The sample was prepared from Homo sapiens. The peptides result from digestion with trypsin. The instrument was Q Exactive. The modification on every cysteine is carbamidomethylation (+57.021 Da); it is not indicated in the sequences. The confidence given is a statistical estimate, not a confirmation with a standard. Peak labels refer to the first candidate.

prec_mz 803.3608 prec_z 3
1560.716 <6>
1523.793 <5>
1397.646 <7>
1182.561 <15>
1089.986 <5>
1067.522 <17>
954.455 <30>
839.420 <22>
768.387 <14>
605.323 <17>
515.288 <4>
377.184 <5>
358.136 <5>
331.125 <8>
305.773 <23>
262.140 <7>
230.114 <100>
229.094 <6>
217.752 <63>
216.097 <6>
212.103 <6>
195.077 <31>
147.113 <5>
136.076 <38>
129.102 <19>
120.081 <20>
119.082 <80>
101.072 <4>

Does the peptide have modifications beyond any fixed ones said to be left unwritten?
Nope.

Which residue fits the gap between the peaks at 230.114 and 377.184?
The observed gap, 147.070, agrees with the residue mass of phenylalanine (F), 147.068.

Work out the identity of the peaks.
{"b2": 230.114, "immonium Y": 136.076, "y8": 954.455, "y7": 839.420, "immonium F": 120.081, "y1-H2O": 129.102, "y9": 1067.522, "y5": 605.323, "y10": 1182.561, "y6": 768.387, "internal SQD": 331.125, "y2": 262.140, "y12": 1397.646, "b2-H2O": 212.103, "internal NN": 229.094, "y13": 1560.716, "internal SQ": 216.097, "y18(2+)": 1089.986, "b3": 377.184, "internal NNE": 358.136, "y1": 147.113, "immonium Q": 101.072}

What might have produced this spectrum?
#1 TQFNNNEYSQDLDAYNTKDK (prob. 99%)

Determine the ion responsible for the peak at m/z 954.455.
m/z 954.455 is due to y8, that is, the last 8 residues (DAYNTKDK), charge 1+.

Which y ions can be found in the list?
y1, y2, y5, y6, y7, y8, y9, y10, y12, y13 and y18.

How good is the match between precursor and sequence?
Using the theoretical m/z of 803.3594, one obtains an error of +1.7 ppm.